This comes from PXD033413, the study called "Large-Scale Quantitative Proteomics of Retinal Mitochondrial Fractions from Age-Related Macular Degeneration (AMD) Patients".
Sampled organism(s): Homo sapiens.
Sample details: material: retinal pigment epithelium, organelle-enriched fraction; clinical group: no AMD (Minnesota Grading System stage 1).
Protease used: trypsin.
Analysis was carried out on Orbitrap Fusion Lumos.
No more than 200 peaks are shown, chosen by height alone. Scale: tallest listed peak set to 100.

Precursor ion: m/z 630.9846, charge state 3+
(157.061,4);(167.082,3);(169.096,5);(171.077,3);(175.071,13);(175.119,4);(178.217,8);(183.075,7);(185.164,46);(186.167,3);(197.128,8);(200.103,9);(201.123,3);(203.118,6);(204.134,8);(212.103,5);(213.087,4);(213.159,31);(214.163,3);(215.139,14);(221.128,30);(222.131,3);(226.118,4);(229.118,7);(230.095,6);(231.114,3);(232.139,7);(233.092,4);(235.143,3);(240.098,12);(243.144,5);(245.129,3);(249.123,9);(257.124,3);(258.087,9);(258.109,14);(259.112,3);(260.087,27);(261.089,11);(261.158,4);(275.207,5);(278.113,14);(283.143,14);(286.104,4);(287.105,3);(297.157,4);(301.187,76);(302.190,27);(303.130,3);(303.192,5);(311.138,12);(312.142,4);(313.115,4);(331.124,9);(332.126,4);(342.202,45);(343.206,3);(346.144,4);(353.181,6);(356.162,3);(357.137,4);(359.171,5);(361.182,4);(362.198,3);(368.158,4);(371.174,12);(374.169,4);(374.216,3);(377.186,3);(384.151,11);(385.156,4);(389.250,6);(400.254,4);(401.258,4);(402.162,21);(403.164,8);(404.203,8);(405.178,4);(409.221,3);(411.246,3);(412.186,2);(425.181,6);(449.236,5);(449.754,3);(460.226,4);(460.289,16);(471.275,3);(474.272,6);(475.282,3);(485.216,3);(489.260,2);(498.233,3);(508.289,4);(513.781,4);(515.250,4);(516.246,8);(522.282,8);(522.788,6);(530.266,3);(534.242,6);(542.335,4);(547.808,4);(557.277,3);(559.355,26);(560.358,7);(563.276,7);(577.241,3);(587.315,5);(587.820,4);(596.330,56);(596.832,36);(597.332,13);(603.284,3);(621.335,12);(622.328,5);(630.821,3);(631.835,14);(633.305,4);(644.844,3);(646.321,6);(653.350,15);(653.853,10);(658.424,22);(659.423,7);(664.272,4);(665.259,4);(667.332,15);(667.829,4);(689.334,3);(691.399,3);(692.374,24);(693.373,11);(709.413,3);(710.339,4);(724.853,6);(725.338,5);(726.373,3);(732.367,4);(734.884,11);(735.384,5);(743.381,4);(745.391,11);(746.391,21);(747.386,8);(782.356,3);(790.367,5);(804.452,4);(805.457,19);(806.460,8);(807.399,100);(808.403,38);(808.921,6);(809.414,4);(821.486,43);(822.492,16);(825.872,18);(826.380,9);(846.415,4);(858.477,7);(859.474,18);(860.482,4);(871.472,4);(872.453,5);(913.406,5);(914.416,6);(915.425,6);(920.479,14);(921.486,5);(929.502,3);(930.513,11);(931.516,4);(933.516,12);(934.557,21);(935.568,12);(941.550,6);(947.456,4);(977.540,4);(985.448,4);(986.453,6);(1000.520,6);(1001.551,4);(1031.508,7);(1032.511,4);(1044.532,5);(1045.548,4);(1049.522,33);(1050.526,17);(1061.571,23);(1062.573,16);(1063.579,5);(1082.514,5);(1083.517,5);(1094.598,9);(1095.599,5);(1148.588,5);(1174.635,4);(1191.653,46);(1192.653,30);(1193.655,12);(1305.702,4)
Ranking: {"SSTFYNPC(+57.02)IYVVANKK": "99%"}
Modifications: carbamidomethylation on C8
Chemical formula: C86H131N21O25S
Calculated monoisotopic mass: 1889.9346 Da
Precursor mass error: -1.4 ppm
Intensity explained: 25%
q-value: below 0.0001
Identified fragments: [(157.061, "b2-H2O"), (175.071, "b2"), (258.109, "b3-H2O"), (259.112, "b3-H2O+i"), (275.207, "y2"), (371.174, "internal PC(+57.02)I"), (389.250, "y3"), (405.178, "b4-H2O"), (411.246, "y7²⁺"), (412.186, "internal TFY"), (425.181, "internal FYN"), (460.289, "y4"), (485.216, "internal NPC(+57.02)I"), (547.808, "y9²⁺"), (559.355, "y5"), (560.358, "y5+i"), (596.330, "y10²⁺"), (596.832, "y10²⁺+i"), (597.332, "y10²⁺+2i"), (633.305, "internal PC(+57.02)IYV"), (644.844, "y11-NH3²⁺"), (653.350, "y11²⁺"), (653.853, "y11²⁺+i"), (658.424, "y6"), (659.423, "y6+i"), (726.373, "y12-NH3²⁺"), (734.884, "y12²⁺"), (735.384, "y12²⁺+i"), (804.452, "y7-NH3"), (821.486, "y7"), (822.492, "y7+i"), (1094.598, "y9"), (1095.599, "y9+i"), (1174.635, "y10-NH3"), (1191.653, "y10"), (1192.653, "y10+i"), (1193.655, "y10+2i"), (1305.702, "y11")]